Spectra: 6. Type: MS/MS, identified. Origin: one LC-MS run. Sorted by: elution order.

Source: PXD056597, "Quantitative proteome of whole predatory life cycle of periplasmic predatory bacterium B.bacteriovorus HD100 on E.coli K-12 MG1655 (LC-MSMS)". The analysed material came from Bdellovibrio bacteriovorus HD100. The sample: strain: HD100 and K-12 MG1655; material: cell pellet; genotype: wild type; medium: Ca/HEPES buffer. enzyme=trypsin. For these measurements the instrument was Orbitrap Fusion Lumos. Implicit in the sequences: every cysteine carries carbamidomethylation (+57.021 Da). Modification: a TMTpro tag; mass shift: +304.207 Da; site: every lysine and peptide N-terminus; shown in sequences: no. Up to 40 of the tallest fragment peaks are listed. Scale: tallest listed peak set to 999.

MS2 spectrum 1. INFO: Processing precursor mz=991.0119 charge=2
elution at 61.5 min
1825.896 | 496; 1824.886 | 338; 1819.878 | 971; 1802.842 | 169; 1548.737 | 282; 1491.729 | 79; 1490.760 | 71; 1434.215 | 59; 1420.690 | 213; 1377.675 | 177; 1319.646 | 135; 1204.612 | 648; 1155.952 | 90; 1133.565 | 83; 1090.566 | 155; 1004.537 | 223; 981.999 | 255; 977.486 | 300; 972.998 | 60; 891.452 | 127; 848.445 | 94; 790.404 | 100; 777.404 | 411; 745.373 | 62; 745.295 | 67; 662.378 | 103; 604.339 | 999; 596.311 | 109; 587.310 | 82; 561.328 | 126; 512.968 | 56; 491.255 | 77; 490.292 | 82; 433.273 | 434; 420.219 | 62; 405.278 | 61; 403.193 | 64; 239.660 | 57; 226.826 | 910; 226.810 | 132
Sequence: QGATDAEITADLASASR [very strong]
Mods: only the fixed ones; Molecular formula: C75[13C]7H138N22[15N]2O32; Calculated mass: 1980.0085 Da; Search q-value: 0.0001; Neutral mass: 1980.009 Da
Ions assigned: 420.22 y4, 491.26 y5, 604.34 y6, 790.40 y8, 891.45 y9, 1004.54 y10, 1133.57 y11, 1204.61 y12, 1319.65 y13, 1420.69 y14, 1491.73 y15, 1548.74 y16, 433.27 b1, 490.29 b2, 561.33 b3, 662.38 b4, 777.40 b5, 848.45 b6, 977.49 b7, 1090.57 b8, 1377.68 b11, 1490.76 b12, 403.19 y4-NH3, 587.31 y6-NH3, 405.28 a1, 982.00 precursor-H2O^2+

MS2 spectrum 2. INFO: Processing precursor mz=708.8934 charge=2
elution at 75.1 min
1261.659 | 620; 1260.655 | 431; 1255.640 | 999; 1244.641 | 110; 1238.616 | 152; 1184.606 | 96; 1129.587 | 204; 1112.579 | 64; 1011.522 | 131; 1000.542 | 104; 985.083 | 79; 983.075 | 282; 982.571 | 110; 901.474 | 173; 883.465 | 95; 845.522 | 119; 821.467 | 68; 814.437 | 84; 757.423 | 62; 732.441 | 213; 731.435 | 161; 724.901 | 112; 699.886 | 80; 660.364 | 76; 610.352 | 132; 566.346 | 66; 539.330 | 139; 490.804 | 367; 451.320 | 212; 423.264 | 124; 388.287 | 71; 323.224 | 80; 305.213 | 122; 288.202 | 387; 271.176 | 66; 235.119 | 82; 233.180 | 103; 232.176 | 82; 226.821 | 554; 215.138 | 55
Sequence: TGFFGSVEIR [very strong]
Mods: only the fixed ones; Molecular formula: C59[13C]7H102N14[15N]2O18; Calculated mass: 1415.7734 Da; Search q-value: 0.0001; Neutral mass: 1415.772 Da
Ions assigned: 288.20 y2, 660.36 y6, 1011.52 y9, 610.35 b3, 757.42 b4, 814.44 b5, 901.47 b6, 1000.54 b7, 1129.59 b8, 271.18 y2-NH3, 883.47 b6-H2O, 699.89 precursor-H2O^2+, 305.21 whole tag

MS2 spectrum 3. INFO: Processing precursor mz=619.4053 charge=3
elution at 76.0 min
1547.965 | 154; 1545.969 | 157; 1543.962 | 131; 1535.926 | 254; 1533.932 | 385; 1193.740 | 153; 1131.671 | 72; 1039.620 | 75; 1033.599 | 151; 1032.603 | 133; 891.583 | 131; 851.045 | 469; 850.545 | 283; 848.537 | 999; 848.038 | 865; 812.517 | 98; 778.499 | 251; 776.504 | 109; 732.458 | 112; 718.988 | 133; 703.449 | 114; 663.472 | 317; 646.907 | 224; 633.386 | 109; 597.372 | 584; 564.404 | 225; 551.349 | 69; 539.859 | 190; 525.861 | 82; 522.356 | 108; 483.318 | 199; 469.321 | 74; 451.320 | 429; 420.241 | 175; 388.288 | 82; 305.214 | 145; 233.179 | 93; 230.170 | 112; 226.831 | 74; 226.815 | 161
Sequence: DKLIDVLK [very strong]
Mods: only the fixed ones; Molecular formula: C67[13C]21H153N13[15N]6O22; Calculated mass: 1855.1964 Da; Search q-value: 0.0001; Neutral mass: 1855.194 Da
Ions assigned: 451.32 y1, 564.40 y2, 663.47 y3, 778.50 y4, 891.58 y5, 718.99 y7^2+, 420.24 b1, 483.32 b3^2+, 539.86 b4^2+, 1193.74 b5, 597.37 b5^2+, 646.91 b6^2+, 703.45 b7^2+, 305.21 whole tag

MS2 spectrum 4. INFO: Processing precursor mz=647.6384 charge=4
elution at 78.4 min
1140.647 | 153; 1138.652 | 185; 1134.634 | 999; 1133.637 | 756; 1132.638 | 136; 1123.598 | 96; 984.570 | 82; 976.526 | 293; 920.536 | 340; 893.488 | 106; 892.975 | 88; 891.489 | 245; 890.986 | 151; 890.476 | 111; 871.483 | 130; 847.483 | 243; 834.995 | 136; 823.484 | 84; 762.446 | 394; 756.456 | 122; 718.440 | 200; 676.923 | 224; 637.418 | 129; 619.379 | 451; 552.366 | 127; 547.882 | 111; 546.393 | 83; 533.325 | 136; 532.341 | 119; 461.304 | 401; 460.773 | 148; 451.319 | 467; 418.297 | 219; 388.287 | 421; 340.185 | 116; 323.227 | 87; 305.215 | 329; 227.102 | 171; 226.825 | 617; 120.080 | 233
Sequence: INSVEEFIKPGQSVK [very strong]
Mods: only the fixed ones; Molecular formula: C99[13C]21H198N22[15N]6O33; Calculated mass: 2586.5203 Da; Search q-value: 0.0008; Neutral mass: 2586.524 Da
Ions assigned: 451.32 y1, 637.42 y3, 418.30 b1, 532.34 b2, 619.38 b3, 718.44 b4, 847.48 b5, 976.53 b6, 1123.60 b7, 835.00 b9^2+, 120.08 imm. F, 305.22 whole tag

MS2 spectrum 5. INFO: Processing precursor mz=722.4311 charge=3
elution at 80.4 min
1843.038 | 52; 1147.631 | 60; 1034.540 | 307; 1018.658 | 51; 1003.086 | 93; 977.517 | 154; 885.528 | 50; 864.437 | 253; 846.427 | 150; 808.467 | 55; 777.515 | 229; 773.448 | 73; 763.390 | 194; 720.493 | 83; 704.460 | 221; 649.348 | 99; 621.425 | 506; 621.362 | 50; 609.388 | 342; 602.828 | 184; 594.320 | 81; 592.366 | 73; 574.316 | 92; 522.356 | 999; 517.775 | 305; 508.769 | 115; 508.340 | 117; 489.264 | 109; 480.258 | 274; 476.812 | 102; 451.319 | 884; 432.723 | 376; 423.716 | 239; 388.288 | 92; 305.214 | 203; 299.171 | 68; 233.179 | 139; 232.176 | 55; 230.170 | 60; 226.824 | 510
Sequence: GGTENTLGIGALGVVAK [very strong]
Mods: only the fixed ones; Molecular formula: C83[13C]14H167N21[15N]4O29; Calculated mass: 2164.2713 Da; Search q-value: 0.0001; Neutral mass: 2164.271 Da
Ions assigned: 451.32 y1, 522.36 y2, 621.43 y3, 720.49 y4, 777.52 y5, 1018.66 y8, 649.35 b4, 763.39 b5, 864.44 b6, 977.52 b7, 1034.54 b8, 1147.63 b9, 846.43 b6-H2O, 299.17 GIGA internal, 305.21 whole tag

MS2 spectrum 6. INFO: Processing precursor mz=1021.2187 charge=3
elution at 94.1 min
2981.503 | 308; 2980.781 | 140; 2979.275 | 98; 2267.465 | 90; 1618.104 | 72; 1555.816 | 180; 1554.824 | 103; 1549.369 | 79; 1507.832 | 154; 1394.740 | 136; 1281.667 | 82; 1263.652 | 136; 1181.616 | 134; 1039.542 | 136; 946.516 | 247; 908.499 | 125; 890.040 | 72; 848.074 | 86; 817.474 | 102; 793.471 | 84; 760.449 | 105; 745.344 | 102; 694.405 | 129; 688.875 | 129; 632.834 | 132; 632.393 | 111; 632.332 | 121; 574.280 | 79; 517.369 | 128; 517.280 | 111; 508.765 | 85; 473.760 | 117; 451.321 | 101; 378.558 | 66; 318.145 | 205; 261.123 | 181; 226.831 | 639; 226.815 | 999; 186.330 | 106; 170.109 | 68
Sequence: LVDQGESFTLLPYLAAMDVQDK [very strong]
Mods: only the fixed ones; Molecular formula: C126[13C]14H223N27[15N]4O42S; Calculated mass: 3060.6339 Da; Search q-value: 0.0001; Neutral mass: 3060.634 Da
Ions assigned: 451.32 y1, 694.41 y3, 793.47 y4, 908.50 y5, 1039.54 y6, 1181.62 y8, 1554.82 y11, 517.37 b2, 632.39 b3, 760.45 b4, 817.47 b5, 946.52 b6, 1281.67 b9, 1394.74 b10, 1507.83 b11, 1263.65 b9-H2O, 1555.82 y11 M+1